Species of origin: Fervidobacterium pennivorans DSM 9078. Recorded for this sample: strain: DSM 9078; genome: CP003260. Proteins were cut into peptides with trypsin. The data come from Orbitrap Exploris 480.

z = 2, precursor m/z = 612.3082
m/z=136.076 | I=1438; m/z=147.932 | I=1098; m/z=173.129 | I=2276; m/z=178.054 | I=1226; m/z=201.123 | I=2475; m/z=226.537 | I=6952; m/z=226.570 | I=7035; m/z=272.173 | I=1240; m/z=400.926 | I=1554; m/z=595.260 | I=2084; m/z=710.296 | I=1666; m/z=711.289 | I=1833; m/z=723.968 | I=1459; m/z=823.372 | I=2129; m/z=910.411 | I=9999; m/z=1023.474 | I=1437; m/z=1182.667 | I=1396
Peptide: LSISIDC(+57.02)YPR
Posterior probability: 99%
Close rivals: nothing close
Mods: carbamidomethylation on C7
Mass error: +0.2 ppm
Explained intensity: 52%
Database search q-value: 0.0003
From protein: Alpha-amylase (Ferpe_1457, H9UDD3)
Organism: Fervidobacterium pennivorans
Neutral mass: 1222.602 Da
Order taken from the database: L1-S2, C7-Y8, P9-R10
Peak assignments: 136.076 (imm Y) | 173.129 (a2) | 201.123 (b2) | 272.173 (y2) | 595.260 (y4) | 710.296 (y5) | 823.372 (y6) | 910.411 (y7) | 1023.474 (y8)